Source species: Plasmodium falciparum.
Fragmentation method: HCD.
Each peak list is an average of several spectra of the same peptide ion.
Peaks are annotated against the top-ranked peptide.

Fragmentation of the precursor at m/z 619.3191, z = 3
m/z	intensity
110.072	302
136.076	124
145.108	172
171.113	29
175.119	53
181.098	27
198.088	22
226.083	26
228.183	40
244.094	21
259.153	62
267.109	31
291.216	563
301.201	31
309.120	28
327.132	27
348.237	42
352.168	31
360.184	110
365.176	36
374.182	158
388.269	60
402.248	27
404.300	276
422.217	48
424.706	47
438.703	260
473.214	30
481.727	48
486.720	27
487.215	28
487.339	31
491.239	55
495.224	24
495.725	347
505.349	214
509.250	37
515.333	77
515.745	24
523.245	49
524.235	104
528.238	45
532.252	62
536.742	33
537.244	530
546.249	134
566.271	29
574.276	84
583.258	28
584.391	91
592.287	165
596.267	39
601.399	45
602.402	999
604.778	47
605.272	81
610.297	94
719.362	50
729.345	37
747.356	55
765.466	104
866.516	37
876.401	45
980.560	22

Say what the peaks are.
immonium H = 110.072; immonium Y = 136.076; whole tag = 145.108; internal EN-H2O = 226.083; internal EN = 244.094; b1 = 259.153; internal HE = 267.109; y1 = 291.216; b5-H2O^2 = 365.176; b5^2 = 374.182; y2 = 404.300; b2 = 422.217; b6^2 = 438.703; b7-H2O^2 = 486.720; b7-NH3^2 = 487.215; y3-H2O = 487.339; b3-H2O = 491.239; b7^2 = 495.725; y3 = 505.349; b3 = 509.250; b8-H2O^2 = 537.244; b8^2 = 546.249; y4-H2O = 584.391; b4-H2O = 592.287; y4 = 602.402; b4 = 610.297; a5 = 719.362; b5-H2O = 729.345; b5 = 747.356; y5 = 765.466; y6 = 866.516; b6 = 876.401; y7 = 980.560

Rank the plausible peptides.
(itraq4)-NYSTHENTYPTLK(itraq4)
Conf.: 0.99
Could also be: none

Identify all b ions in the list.
b1, b2, b3, b4, b5, b6, b7 and b8.